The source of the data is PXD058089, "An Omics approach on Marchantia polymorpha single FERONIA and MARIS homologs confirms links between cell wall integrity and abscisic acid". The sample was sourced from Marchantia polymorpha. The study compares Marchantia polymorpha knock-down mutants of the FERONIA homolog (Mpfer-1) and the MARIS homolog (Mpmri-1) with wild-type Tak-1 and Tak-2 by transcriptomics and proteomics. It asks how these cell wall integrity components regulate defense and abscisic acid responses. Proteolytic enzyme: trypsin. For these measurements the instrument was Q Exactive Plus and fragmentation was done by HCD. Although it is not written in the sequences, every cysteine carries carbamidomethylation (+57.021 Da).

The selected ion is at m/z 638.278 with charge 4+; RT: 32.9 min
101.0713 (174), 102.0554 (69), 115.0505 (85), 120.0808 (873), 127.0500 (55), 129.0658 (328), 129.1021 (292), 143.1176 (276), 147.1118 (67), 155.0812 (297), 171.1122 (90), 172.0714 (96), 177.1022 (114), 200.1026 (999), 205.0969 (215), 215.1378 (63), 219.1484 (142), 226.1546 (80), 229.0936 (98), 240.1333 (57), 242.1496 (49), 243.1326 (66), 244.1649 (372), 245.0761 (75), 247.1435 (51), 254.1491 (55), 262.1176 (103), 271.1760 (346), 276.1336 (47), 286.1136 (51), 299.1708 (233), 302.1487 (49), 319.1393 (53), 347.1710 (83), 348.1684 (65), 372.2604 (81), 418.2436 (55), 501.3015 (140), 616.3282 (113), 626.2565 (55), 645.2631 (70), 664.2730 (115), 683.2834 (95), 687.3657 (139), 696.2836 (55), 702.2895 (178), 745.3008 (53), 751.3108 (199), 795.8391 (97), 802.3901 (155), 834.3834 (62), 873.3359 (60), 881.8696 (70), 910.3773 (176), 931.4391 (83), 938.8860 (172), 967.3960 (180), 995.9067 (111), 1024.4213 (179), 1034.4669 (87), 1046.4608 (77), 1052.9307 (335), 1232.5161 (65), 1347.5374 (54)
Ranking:
* GAAVFGGGGGGGDDKDGEDEDADEKPK (99%)
Modified residues: none
Matched intensity: 87%
Observed mass: 2549.083 Da
Matched peaks: 200.1026 (b3) | 120.0808 (Imm-F) | 244.1649 (y2) | 271.1760 (a4) | 1052.9307 (y22^2) | 129.0658 (b2) | 129.1021 (y1-18) | 143.1176 (int(AV-28)) | 299.1708 (b4) | 205.0969 (int(FG)) | 751.3108 (y23^3) | 967.3960 (y19^2) | 1024.4213 (y21^2) | 702.2895 (y22^3) | 910.3773 (y17^2) | 101.0713 (a2) | 938.8860 (y18^2) | 802.3901 (y7) | 219.1484 (int(VF-28)) | 501.3015 (y4) | 687.3657 (y6) | 664.2730 (y20^3) | 177.1022 (int(FG-28)) | 616.3282 (y5) | 995.9067 (y20^2) | 262.1176 (int(FGG)) | 229.0936 (int(GGGG)) | 795.8391 (y14^2) | 172.0714 (int(GGG)) | 683.2834 (y21^3) | 171.1122 (int(AV)) | 115.0505 (int(GG)) | 931.4391 (y8) | 372.2604 (y3) | 226.1546 (y2-18) | 1046.4608 (y9) | 245.0761 (int(ED)) | 645.2631 (y19^3) | 881.8696 (y16^2) | 102.0554 (Imm-E) | 147.1118 (y1) | 1232.5161 (y11) | 626.2565 (y18^3) | 1347.5374 (y12) | 319.1393 (int(FGGG)) | 247.1435 (int(VF)) | 242.1496 (y4-18^2)